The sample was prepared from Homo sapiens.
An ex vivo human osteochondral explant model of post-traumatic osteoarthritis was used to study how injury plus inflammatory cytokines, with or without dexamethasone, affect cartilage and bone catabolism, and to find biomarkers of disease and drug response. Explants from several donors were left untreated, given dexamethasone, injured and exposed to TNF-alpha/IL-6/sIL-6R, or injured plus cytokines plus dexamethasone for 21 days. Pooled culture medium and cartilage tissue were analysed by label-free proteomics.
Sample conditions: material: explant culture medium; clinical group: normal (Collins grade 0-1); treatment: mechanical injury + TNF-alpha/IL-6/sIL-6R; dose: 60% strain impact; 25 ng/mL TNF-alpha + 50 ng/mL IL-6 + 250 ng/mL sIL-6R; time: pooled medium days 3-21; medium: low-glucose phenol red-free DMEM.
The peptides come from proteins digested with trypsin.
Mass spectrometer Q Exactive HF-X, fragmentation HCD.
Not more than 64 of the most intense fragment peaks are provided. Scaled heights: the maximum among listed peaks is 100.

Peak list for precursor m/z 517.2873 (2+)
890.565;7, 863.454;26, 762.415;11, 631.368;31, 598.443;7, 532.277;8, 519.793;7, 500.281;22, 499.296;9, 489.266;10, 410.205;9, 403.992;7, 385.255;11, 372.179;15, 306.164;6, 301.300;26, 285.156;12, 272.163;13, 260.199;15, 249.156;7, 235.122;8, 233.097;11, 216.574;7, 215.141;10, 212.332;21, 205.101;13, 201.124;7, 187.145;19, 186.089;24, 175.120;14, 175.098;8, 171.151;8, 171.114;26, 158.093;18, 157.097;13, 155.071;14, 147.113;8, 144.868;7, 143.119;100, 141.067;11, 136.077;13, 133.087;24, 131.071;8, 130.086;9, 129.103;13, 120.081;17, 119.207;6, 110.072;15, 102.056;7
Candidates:
* GITMLEEIK 0.99
Mods: none
Elemental formula: C45H80N10O15S
Calculated monoisotopic mass: 1032.5525 Da
Precursor mass error: +7.3 ppm
Explained intensity: 41%
Measured neutral mass: 1032.560 Da
Peaks accounted for:
147.113	y1
260.199	y2
631.368	y5
762.415	y6
863.454	y7
171.114	b2
272.163	b3
129.103	y1-H2O
130.086	y1-NH3
500.281	y4-H2O
143.119	a2
372.179	internal-LEE
102.056	imm. E